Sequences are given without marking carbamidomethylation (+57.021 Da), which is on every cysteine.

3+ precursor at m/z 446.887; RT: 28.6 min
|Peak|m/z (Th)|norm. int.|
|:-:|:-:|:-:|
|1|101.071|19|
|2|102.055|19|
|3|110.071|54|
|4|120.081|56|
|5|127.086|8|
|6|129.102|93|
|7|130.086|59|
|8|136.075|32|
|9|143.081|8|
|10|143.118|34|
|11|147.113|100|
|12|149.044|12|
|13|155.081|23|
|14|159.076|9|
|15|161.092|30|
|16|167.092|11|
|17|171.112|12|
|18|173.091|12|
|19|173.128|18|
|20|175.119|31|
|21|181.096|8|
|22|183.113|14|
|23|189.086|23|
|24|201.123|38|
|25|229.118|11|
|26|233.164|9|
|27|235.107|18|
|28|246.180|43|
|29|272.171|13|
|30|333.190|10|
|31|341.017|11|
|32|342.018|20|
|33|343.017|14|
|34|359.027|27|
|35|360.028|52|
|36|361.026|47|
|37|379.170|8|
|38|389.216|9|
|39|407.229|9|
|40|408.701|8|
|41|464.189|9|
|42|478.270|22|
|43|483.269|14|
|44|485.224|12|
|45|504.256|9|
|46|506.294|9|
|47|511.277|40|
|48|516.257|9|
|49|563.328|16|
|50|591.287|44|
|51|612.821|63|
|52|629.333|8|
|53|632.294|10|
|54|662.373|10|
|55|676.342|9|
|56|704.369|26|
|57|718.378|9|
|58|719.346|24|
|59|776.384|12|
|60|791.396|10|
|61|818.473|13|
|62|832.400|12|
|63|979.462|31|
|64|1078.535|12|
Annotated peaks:
m/z 175.119: y1
m/z 333.190: y3
m/z 173.091: b2
m/z 155.081: b2-H2O
Match: TASGSSVTSLDGTR (weak)

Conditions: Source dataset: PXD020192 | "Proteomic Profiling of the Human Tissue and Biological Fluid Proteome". Taxon: Homo sapiens. Experimental condition: material: medulla oblongata; clinical group: normal. For digestion, trypsin was used. These are HCD spectra acquired on Q Exactive HF.